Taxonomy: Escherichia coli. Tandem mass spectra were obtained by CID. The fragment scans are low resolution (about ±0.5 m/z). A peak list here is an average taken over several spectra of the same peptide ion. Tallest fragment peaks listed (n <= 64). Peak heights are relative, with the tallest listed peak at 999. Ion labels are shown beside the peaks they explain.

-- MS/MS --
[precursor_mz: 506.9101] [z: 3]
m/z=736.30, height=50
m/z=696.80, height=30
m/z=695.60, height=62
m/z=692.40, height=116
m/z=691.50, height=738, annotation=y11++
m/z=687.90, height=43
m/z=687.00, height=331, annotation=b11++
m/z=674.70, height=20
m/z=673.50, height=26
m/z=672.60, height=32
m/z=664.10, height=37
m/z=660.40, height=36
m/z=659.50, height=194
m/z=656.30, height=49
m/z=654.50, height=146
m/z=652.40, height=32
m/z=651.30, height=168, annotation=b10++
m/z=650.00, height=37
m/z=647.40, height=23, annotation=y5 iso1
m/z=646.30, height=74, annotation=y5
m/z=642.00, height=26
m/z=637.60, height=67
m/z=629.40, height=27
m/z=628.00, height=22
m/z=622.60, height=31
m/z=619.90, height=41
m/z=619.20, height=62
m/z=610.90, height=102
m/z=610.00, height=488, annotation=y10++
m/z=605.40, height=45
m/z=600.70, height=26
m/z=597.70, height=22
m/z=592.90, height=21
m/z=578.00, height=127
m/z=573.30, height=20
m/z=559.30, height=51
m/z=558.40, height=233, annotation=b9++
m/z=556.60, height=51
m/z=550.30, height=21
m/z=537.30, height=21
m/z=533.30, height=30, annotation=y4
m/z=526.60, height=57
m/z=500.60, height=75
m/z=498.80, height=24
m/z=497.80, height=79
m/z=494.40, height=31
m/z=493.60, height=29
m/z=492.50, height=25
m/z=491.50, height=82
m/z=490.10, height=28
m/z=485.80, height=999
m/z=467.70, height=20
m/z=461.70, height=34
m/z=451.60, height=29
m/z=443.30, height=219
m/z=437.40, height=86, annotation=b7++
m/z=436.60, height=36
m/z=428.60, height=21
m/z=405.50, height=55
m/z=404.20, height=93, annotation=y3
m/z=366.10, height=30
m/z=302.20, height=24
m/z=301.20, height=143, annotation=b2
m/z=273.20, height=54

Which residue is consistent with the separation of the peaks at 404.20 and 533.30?
The difference is 129.10, which corresponds to glutamate (E), residue mass 129.04.

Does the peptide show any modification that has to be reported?
Modified: yes (oxidation on M6).

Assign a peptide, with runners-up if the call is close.
HYGRPM(ox)DIEWAK [99%]

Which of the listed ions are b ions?
b2, b7, b9, b10 and b11.

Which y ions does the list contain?
y3, y4, y5, y10 and y11.